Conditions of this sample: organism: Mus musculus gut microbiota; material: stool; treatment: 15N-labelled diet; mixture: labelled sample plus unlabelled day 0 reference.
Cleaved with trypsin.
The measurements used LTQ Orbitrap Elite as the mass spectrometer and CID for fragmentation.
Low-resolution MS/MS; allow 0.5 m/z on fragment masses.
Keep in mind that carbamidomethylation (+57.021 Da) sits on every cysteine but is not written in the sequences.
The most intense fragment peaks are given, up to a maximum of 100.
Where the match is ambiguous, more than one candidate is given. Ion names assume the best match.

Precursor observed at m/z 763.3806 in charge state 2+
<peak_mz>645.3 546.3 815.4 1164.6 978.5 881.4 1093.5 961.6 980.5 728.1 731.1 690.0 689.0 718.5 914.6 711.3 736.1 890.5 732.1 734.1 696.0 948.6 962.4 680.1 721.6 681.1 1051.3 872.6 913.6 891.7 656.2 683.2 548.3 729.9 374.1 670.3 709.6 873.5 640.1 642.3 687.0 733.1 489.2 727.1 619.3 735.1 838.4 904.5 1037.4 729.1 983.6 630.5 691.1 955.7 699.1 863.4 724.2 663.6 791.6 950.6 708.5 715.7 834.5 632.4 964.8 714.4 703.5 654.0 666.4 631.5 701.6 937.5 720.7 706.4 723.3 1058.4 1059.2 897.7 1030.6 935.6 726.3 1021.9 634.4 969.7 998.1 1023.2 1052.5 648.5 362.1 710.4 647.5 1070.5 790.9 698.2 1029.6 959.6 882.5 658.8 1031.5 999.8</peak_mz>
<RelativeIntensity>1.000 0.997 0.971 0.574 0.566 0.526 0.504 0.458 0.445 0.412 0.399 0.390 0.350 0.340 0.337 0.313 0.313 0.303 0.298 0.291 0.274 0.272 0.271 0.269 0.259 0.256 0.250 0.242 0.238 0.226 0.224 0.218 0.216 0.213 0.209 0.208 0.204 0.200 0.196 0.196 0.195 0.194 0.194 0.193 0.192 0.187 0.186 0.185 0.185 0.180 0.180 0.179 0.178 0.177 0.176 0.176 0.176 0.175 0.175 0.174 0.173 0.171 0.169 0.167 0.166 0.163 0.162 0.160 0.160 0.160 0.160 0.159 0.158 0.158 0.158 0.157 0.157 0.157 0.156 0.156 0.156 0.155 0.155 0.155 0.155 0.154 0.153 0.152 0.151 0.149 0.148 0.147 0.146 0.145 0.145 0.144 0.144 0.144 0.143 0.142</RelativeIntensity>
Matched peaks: 489.2 (y4) | 546.3 (y5) | 645.3 (y6) | 815.4 (y8) | 978.5 (y9) | 1093.5 (y10) | 1164.6 (y11) | 690.0 (y13++) | 362.1 (b3) | 548.3 (b5) | 711.3 (b6) | 881.4 (b8) | 980.5 (b9) | 1037.4 (b10) | 863.4 (b8-H2O) | 882.5 (b8 13C)
Candidate: FDVADYGIVGDLNK
Confidence in the match: about even, 50%
Other candidates: FDVADYGLVGDLNK, about even, 50%
Precursor neutral mass: 1524.747 Da